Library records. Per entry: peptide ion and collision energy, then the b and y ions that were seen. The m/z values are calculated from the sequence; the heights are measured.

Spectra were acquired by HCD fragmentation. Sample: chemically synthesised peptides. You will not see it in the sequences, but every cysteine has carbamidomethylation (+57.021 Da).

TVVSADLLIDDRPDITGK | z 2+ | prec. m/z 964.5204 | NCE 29
147.11   15.8 (y1); 201.12   89.3 (b2); 204.13   27.2 (y2); 300.19   34.9 (b3); 305.18   32.8 (y3); 418.27   18.0 (y4); 573.29   35.4 (b6); 630.35   17.4 (y6)
678.38   10.9 (y12^2); 686.37   20.6 (b7); 735.89   8.2 (y13^2); 771.41   9.9 (y14^2); 786.45   37.2 (y7); 799.46   7.9 (b8); 814.93   49.3 (y15^2); 864.46   100.0 (y16^2)
901.47   74.3 (y8); 1016.50   75.1 (y9); 1129.58   88.4 (y10); 1242.67   73.0 (y11); 1298.70   15.5 (b12); 1355.75   37.1 (y12); 1470.78   56.1 (y13); 1510.77   21.5 (b14)
1541.82   20.3 (y14); 1623.86   9.7 (b15); 1628.85   48.1 (y15); 1724.91   8.0 (b16); 1727.92   13.5 (y16)

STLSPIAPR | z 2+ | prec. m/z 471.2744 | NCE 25
175.12   0.7 (y1); 189.09   19.4 (b2); 272.17   4.2 (y2); 277.18   35.3 (y5^2); 302.17   8.6 (b3); 320.69   8.4 (y6^2); 343.21   5.6 (y3); 377.23   2.5 (y7^2)
389.20   17.2 (b4); 456.29   4.4 (y4); 486.26   0.6 (b5); 553.35   100.0 (y5); 599.34   0.8 (b6); 640.38   62.9 (y6); 753.46   34.0 (y7)

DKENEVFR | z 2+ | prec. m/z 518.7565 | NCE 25
175.12   35.6 (y1); 244.13   50.0 (b2); 322.19   17.0 (y2); 373.17   23.1 (b3); 421.26   25.0 (y3); 461.24   76.9 (y7^2); 550.30   27.7 (y4); 664.34   43.4 (y5)
793.38   100.0 (y6)

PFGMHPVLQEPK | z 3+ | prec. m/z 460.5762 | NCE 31
147.11   42.1 (y1); 187.11   4.7 (y3^2); 244.17   100.0 (y2); 245.13   11.3 (b2); 285.63   13.4 (b5^2); 302.15   19.6 (b3); 334.15   4.2 (b6^2); 383.69   14.6 (b7^2)
405.74   52.1 (y7^2); 433.19   12.6 (b4); 440.23   7.6 (b8^2); 474.27   24.7 (y8^2); 501.27   5.7 (y4); 504.26   8.7 (b9^2); 568.30   41.3 (y10^2); 570.25   33.2 (b5)
614.35   49.0 (y5); 641.83   73.9 (y11^2); 713.42   21.3 (y6); 810.47   76.7 (y7); 879.45   5.5 (b8); 1007.51   4.8 (b9)

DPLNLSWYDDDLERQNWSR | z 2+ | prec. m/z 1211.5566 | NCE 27
175.12   1.2 (y1); 213.09   0.3 (b2); 440.21   1.9 (b4); 553.30   2.0 (b5); 562.27   0.6 (y4); 602.30   1.5 (y9^2); 640.33   1.5 (b6); 659.81   2.1 (y10^2)
690.33   0.7 (y5); 826.41   0.6 (b7); 846.43   2.4 (y6); 891.90   0.6 (y13^2); 935.41   1.0 (y14^2); 989.47   1.9 (b8); 1048.97   1.1 (y16^2); 1088.56   5.5 (y8)
1104.50   2.7 (b9); 1105.52   5.3 (y17^2); 1154.04   100.0 (y18^2); 1219.53   1.7 (b10); 1318.61   4.5 (y10); 1334.55   1.6 (b11)

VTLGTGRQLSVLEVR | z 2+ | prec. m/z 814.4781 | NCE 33
175.12   43.8 (y1); 201.12   12.0 (b2); 274.19   100.0 (y2); 371.23   2.0 (b4); 403.23   4.5 (y3); 507.29   2.4 (b10^2); 516.31   6.3 (y4); 550.33   1.3 (y9^2)
556.82   2.0 (b11^2); 578.84   2.1 (y10^2); 613.37   1.6 (b12^2); 615.38   3.6 (y5); 629.37   1.3 (y11^2); 657.88   4.1 (y12^2); 677.89   4.4 (b13^2); 685.40   9.4 (b7)
702.41   12.2 (y6); 714.42   6.3 (y13^2); 764.94   3.2 (y14^2); 926.54   5.5 (b9); 943.56   11.3 (y8); 1013.57   5.1 (b10); 1112.64   9.3 (b11); 1225.73   7.2 (b12)
1354.77   58.2 (b13); 1453.84   10.0 (b14)

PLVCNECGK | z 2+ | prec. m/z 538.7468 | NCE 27
147.11   2.8 (y1); 204.13   6.4 (y2); 211.14   61.5 (b2); 310.21   15.2 (b3); 364.16   11.0 (y3); 384.14   1.4 (y6^2); 433.68   5.0 (y7^2); 470.24   4.1 (b4)
490.22   4.4 (y8^2); 493.21   3.1 (y4); 584.29   1.0 (b5); 607.25   12.1 (y5); 713.33   3.4 (b6); 767.28   55.9 (y6); 866.35   100.0 (y7); 873.36   2.1 (b7)
930.38   0.9 (b8); 979.43   29.5 (y8)

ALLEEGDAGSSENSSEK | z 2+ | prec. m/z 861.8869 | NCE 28
147.11   10.2 (y1); 185.13   56.9 (b2); 276.16   4.0 (y2); 298.21   39.5 (b3); 363.19   9.2 (y3); 427.26   25.8 (b4); 450.22   14.1 (y4); 556.30   12.7 (b5)
564.26   16.6 (y5); 693.30   10.7 (y6); 713.28   9.5 (y14^2); 728.35   15.5 (b7); 769.83   20.4 (y15^2); 780.34   25.7 (y7); 799.38   10.8 (b8); 826.37   4.7 (y16^2)
856.40   18.7 (b9); 867.37   24.5 (y8); 924.39   86.2 (y9); 995.43   49.8 (y10); 1110.45   24.8 (y11); 1167.48   100.0 (y12); 1296.52   65.0 (y13); 1425.56   38.9 (y14)
1538.65   10.8 (y15)

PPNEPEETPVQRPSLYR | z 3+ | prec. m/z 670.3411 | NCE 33
175.12   8.4 (y1); 195.11   2.8 (b2); 309.16   5.7 (b3); 318.18   0.8 (y5^2); 438.20   13.4 (b4); 558.32   7.5 (y9^2); 608.84   18.3 (y10^2); 635.35   9.1 (y5)
673.36   13.1 (y11^2); 687.84   2.7 (b12^2); 737.89   8.9 (y12^2); 786.41   100.0 (y13^2); 793.34   4.0 (b7); 836.42   1.0 (b15^2); 850.93   16.9 (y14^2); 894.38   3.1 (b8)
907.96   25.9 (y15^2); 917.95   2.7 (b16^2); 956.48   32.7 (y16^2)

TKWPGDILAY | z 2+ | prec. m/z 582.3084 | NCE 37
182.08   100.0 (y1); 230.15   20.0 (b2); 253.12   36.3 (y2); 343.17   8.3 (b6^2); 399.71   2.4 (b7^2); 416.23   29.7 (b3); 456.25   2.0 (b8^2); 685.33   22.8 (b6)
748.39   4.0 (y7); 798.41   36.0 (b7); 911.50   8.4 (b8); 934.47   1.3 (y8); 982.54   1.7 (b9)